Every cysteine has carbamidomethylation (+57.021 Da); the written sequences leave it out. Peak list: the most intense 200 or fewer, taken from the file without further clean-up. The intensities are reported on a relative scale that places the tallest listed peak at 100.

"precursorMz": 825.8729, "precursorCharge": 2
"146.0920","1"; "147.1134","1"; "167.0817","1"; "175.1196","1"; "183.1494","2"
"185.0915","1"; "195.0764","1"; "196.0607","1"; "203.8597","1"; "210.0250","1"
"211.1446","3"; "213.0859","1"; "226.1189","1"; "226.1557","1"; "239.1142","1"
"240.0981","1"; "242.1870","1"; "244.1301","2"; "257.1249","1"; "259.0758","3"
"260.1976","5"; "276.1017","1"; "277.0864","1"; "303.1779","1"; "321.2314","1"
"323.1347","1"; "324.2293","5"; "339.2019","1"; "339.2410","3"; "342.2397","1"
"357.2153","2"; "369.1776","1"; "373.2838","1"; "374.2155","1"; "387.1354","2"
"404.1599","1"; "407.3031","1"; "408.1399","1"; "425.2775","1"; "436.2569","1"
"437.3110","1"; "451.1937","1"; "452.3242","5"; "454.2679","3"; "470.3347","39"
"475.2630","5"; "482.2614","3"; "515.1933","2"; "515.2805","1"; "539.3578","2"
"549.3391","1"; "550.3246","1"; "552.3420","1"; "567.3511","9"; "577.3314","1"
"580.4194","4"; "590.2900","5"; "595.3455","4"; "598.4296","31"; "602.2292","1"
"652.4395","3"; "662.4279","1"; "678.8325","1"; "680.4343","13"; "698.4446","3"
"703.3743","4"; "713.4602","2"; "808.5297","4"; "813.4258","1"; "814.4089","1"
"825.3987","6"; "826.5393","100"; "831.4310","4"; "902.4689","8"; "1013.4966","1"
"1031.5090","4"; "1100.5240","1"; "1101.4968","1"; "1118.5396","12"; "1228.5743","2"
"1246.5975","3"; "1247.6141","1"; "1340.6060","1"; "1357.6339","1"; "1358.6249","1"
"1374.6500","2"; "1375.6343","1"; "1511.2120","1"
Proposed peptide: EM(+15.99)QQSEAQIDTAQR - 0.99
Mods: oxidation on M2 | Calculated mass: 1649.7315 Da | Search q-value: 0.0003 | Protein: Probable ATP-dependent RNA helicase DDX27 (Ddx27, Q921N6) | Protein's organism: Mus musculus | Order not fixed by the main ion series: E1-M2
Ions assigned:
y1	175.1196
y2	303.1779
y3	374.2155
y4	475.2630
y5	590.2900
y6	703.3743
y7	831.4310
y8	902.4689
y9	1031.5090
y10	1118.5396
y11	1246.5975
y12	1374.6500
b2	277.0864
y7-H2O	813.4258
y7-NH3	814.4089
y9-H2O	1013.4966
y10-H2O	1100.5240
y11-H2O	1228.5743
y12-NH3	1357.6339
y12-H2O^2	678.8325
b2-CH4SO	213.0859
b2-H2O	259.0758
b3-H2O	387.1354
b4-H2O	515.1933
b5-H2O	602.2292
internal M(+15.99)QQ	404.1599

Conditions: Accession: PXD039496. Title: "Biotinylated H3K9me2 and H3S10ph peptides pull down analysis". The sample analysed here came from Mus musculus. The sample: strain: EGFP-SSC cell line; material: spermatogonial stem cell lysate; treatment: H3K9me2 peptide bait; time: 48 h differentiation co-culture; extract: biotin-streptavidin peptide pull-down, on-bead digest. Enzymatic digestion was performed using trypsin. The measurements were made on Orbitrap Fusion Lumos. Processing: isotope clusters collapsed and converted to charge 1; other peaks left as measured.